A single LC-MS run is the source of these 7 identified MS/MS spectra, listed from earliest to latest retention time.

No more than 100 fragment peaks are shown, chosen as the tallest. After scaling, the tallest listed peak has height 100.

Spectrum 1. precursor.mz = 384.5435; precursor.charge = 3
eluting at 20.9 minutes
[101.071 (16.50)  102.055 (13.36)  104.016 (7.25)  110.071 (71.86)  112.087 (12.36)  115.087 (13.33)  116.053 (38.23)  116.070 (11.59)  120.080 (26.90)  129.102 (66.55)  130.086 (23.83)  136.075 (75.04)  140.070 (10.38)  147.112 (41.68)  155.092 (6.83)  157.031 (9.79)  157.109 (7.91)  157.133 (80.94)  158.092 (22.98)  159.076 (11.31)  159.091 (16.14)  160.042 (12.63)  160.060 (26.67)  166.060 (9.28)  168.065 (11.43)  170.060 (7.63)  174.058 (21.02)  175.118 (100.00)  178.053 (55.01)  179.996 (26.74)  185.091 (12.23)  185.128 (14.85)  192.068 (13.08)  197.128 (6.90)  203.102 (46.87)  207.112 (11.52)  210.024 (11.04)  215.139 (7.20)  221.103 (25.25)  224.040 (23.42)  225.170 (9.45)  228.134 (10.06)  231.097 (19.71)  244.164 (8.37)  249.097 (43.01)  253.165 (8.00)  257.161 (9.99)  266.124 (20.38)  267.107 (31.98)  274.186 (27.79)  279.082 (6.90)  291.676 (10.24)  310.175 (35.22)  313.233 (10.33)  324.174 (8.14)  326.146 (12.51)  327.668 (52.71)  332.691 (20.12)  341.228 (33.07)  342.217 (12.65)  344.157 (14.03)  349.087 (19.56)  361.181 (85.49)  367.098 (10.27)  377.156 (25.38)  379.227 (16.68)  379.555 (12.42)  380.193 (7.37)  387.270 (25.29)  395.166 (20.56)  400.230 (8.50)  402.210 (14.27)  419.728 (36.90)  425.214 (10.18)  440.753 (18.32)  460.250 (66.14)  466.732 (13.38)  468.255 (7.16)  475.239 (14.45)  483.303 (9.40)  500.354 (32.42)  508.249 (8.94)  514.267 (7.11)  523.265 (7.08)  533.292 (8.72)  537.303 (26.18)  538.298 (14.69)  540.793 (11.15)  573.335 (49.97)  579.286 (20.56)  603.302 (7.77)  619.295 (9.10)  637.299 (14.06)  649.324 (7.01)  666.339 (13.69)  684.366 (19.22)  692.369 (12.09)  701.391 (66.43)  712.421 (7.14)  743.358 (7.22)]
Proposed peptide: ALEHQIVGER
Certainty: almost certain, 99%
Labelled peaks: 175.118 -> y1, 361.181 -> y3, 157.133 -> a2, 110.071 -> immonium H, 701.391 -> y6, 460.250 -> y4, 573.335 -> y5, 419.728 -> y7^2, 377.156 -> int(EHQ-18), 158.092 -> y1-17, 395.166 -> int(EHQ), 579.286 -> b5, 684.366 -> y6-17, 101.071 -> immonium Q, 185.128 -> b2, 475.239 -> y8-18^2, 344.157 -> y3-17, 102.055 -> immonium E, 112.087 -> immonium R-17, 692.369 -> b6, 540.793 -> y9^2, 508.249 -> int(LEHQ), 157.109 -> y1-18, 380.193 -> int(LEH)

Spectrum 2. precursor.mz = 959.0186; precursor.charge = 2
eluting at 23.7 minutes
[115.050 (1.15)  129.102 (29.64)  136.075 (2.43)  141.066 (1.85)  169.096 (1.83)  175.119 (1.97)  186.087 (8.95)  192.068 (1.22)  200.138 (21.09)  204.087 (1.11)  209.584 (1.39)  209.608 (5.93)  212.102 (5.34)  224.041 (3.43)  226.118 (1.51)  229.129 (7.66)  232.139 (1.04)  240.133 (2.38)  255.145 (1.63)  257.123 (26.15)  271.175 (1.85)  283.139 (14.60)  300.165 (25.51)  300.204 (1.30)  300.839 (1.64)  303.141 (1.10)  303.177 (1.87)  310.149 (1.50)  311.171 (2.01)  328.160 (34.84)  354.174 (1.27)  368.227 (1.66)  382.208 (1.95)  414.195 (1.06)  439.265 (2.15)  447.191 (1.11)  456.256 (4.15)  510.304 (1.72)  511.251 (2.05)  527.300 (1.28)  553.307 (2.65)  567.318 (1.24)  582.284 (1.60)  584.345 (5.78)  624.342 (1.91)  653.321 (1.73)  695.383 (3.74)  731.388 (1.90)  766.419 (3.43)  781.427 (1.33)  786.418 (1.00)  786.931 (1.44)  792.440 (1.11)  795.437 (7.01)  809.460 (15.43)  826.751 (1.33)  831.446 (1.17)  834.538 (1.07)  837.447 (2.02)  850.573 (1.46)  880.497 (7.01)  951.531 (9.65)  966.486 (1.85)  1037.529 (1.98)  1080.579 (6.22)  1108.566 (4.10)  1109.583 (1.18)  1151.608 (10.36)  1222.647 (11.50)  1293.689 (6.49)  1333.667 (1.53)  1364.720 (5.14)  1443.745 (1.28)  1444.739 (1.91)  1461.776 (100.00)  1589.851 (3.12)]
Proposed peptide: GGAAAKPAAAAEAAPQPALAGR
Certainty: almost certain, 99%
Labelled peaks: 1461.776 -> y16, 328.160 -> b5, 257.123 -> b4, 300.165 -> a5, 200.138 -> int(AK), 809.460 -> y8, 1222.647 -> y13, 1151.608 -> y12, 951.531 -> y10, 186.087 -> b3, 229.129 -> a4, 795.437 -> y17^2, 880.497 -> y9, 1293.689 -> y14, 1080.579 -> y11, 584.345 -> y6, 1364.720 -> y15, 456.256 -> b6, 1108.566 -> b14, 695.383 -> b9, 766.419 -> b10, 1589.851 -> y17, 553.307 -> b7, 240.133 -> int(PAA), 511.251 -> int(PAAAAE), 837.447 -> b11, 311.171 -> int(PAAA), 1037.529 -> b13, 175.119 -> y1, 382.208 -> int(PAAAA), 624.342 -> b8, 1444.739 -> y16-17, 731.388 -> y16^2, 303.177 -> y3, 966.486 -> b12, 271.175 -> int(AAK), 169.096 -> int(PA), 368.227 -> int(AAKP), 1333.667 -> b16, 226.118 -> int(PQ), 310.149 -> b5-18, 786.931 -> y17-17^2, 1443.745 -> y16-18, 567.318 -> y6-17, 115.050 -> b2, 792.440 -> y8-17, 232.139 -> y2

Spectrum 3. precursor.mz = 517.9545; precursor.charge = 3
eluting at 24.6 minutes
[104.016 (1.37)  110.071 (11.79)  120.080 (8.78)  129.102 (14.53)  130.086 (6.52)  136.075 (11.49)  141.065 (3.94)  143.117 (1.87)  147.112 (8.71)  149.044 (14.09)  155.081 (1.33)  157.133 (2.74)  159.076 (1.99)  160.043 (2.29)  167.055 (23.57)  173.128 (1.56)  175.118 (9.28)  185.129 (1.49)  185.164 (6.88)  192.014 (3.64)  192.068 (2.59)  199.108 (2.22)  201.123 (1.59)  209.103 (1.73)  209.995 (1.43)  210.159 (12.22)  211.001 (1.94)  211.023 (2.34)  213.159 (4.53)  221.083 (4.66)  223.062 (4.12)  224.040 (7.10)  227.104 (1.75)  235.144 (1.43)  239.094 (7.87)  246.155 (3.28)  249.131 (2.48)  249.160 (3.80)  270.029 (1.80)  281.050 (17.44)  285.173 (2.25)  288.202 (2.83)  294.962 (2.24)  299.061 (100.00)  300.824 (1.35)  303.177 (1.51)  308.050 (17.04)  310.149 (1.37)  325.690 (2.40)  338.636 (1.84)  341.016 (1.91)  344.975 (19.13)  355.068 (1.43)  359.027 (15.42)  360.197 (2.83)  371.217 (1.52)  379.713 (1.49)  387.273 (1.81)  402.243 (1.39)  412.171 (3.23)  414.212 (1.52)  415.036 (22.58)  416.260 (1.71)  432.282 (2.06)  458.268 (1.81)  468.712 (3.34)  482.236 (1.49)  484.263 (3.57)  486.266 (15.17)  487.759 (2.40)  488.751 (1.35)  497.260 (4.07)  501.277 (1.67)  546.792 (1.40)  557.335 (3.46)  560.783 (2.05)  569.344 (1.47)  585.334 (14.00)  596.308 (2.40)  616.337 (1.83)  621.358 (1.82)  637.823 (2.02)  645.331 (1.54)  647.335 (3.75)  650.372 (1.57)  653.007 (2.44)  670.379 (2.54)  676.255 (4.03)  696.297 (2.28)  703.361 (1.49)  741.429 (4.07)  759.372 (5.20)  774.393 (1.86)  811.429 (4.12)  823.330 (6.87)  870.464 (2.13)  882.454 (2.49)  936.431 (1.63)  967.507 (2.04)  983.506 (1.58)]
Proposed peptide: SRIEVPEATHATLK
Certainty: almost certain, 99%
Labelled peaks: 486.266 -> b4, 129.102 -> y1-18, 585.334 -> b5, 110.071 -> immonium H, 147.112 -> y1, 130.086 -> y1-17, 811.429 -> b7, 741.429 -> y7, 484.263 -> y9^2, 557.335 -> a5, 670.379 -> y6, 882.454 -> b8, 596.308 -> b11^2, 285.173 -> y5^2, 870.464 -> y8, 432.282 -> y4, 560.783 -> b10^2, 967.507 -> y9, 637.823 -> b12-18^2, 458.268 -> a4, 983.506 -> b9, 371.217 -> y7^2, 569.344 -> y5

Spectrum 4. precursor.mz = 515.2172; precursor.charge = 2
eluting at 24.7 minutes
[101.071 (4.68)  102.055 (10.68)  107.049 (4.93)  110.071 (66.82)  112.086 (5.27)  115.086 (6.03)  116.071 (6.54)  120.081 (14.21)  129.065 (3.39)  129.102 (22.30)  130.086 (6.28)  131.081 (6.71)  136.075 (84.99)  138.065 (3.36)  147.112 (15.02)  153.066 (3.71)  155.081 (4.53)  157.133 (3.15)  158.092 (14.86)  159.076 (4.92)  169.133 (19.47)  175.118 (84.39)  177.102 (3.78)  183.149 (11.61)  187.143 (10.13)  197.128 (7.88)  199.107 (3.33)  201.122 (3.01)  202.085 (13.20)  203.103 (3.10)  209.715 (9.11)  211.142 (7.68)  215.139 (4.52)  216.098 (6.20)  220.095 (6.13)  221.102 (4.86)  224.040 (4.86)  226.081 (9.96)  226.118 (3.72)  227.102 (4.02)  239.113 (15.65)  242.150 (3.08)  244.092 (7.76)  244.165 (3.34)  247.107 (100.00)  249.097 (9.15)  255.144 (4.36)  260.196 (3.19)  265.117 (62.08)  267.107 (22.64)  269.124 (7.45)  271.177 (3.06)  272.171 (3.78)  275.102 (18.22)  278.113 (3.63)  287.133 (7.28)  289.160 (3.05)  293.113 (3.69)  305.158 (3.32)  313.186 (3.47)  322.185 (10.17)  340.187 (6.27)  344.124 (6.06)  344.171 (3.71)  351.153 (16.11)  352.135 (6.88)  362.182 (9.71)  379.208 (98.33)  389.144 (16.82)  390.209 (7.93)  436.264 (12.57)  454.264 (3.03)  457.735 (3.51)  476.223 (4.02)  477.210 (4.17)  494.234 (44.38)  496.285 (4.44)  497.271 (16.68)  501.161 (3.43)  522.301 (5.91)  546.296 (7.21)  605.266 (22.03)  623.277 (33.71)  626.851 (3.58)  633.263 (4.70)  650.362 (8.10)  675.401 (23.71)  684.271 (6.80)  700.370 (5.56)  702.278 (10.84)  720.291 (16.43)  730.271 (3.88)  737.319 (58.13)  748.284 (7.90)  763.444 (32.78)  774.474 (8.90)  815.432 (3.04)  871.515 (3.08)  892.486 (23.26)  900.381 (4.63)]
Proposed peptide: EYNEDGFR
Certainty: almost certain, 99%
Labelled peaks: 379.208 -> y3, 136.075 -> immonium Y, 175.118 -> y1, 265.117 -> a2, 737.319 -> y6, 494.234 -> y4, 623.277 -> y5, 605.266 -> y5-18, 275.102 -> b2-18, 389.144 -> b3-18, 720.291 -> y6-17, 158.092 -> y1-17, 120.081 -> immonium F, 102.055 -> a1, 322.185 -> y2, 226.081 -> int(NE-18), 362.182 -> y3-17, 244.092 -> int(NE), 216.098 -> int(NE-28), 112.086 -> immonium R-17, 900.381 -> y7, 477.210 -> y4-17, 476.223 -> y4-18, 293.113 -> b2, 278.113 -> int(YN), 305.158 -> y2-17

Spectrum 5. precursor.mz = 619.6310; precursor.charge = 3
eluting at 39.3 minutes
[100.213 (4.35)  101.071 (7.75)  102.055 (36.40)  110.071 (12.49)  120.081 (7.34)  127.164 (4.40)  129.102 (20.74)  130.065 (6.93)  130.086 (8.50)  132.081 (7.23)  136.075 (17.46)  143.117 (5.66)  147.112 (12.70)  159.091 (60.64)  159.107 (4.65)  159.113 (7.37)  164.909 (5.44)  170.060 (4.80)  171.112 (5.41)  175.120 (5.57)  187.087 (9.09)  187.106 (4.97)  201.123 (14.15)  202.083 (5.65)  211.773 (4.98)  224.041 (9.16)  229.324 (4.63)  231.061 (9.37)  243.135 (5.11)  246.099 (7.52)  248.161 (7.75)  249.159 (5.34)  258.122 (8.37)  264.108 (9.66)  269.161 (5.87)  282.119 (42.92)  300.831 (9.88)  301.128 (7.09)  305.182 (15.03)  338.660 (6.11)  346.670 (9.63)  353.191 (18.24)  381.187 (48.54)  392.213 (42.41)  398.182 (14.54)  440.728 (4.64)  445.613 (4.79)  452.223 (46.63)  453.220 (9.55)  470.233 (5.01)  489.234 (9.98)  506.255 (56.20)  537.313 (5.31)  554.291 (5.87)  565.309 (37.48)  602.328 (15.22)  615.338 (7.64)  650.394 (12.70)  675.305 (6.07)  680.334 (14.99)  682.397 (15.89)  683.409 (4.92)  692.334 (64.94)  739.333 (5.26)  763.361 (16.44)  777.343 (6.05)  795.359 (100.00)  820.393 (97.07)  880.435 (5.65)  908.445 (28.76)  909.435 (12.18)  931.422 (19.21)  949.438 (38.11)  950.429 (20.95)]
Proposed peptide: GSHVAIDDIEGAWNSGTK
Certainty: almost certain, 99%
Labelled peaks: 795.359 -> b8, 820.393 -> y8, 692.334 -> y6, 159.091 -> immonium W, 506.255 -> y5, 381.187 -> b4, 452.223 -> b5, 282.119 -> b3, 392.213 -> y4, 949.438 -> y9, 565.309 -> b6, 102.055 -> immonium E, 908.445 -> b9, 129.102 -> y1-18, 931.422 -> y9-18, 353.191 -> a4, 305.182 -> y3, 680.334 -> b7, 398.182 -> b8^2, 147.112 -> y1, 110.071 -> immonium H, 489.234 -> y5-17, 264.108 -> b3-18, 346.670 -> y6^2, 231.061 -> int(DD), 130.086 -> y1-17, 258.122 -> int(AW), 248.161 -> y2, 301.128 -> int(WN), 675.305 -> y6-17, 777.343 -> b8-18, 143.117 -> int(VA-28), 202.083 -> int(NS), 171.112 -> int(VA), 537.313 -> a6, 243.135 -> int(IE)

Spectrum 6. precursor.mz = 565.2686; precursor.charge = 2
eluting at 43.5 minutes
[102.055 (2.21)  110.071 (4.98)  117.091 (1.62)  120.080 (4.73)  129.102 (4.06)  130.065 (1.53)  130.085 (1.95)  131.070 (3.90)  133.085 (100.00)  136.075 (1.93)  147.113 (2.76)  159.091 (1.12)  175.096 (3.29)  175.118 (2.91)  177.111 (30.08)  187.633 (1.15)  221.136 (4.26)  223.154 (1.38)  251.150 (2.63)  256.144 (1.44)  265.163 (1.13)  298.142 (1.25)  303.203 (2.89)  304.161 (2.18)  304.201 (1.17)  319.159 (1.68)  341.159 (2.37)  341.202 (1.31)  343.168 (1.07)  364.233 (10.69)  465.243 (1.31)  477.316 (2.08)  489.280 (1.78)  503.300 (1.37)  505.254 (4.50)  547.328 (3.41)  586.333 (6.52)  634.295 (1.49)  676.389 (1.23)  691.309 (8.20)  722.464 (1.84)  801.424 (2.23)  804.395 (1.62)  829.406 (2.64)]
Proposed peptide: [-17.0265]-QDVLGEAMQR
Certainty: highly likely, 90%
Labelled peaks: 691.309 -> y6, 505.254 -> y4, 175.118 -> y1, 102.055 -> immonium E, 804.395 -> y7, 634.295 -> y5, 298.142 -> a3

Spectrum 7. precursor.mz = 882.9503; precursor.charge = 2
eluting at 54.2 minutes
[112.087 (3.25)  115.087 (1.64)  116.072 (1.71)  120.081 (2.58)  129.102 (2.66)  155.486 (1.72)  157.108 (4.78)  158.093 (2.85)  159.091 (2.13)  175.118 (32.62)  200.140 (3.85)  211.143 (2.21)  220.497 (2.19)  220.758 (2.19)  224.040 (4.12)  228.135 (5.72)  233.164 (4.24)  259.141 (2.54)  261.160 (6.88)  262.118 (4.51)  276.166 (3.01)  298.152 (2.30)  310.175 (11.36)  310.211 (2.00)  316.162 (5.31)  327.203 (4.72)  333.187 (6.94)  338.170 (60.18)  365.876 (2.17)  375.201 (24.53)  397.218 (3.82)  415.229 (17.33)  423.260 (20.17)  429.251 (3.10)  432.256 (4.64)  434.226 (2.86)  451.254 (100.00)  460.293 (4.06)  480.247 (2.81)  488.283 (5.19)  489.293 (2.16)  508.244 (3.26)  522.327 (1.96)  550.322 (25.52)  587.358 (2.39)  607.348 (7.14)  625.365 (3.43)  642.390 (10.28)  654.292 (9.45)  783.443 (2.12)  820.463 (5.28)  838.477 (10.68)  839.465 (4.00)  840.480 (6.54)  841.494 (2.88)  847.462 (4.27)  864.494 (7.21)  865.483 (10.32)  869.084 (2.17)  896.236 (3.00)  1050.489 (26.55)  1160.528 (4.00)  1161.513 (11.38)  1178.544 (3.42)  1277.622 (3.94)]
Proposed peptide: LFNLVQPDLAC[+71.0371]FGEK
Certainty: highly likely, 90%
Labelled peaks: 1050.489 -> y9, 375.201 -> b3, 1161.513 -> y10-17, 654.292 -> y5, 261.160 -> b2, 488.283 -> b4, 233.164 -> a2, 460.293 -> a4, 1160.528 -> y10-18, 1277.622 -> y11, 1178.544 -> y10, 480.247 -> y4, 129.102 -> y1-18, 120.081 -> immonium F, 587.358 -> b5

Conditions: For digestion, trypsin was used. Recorded on Q Exactive HF.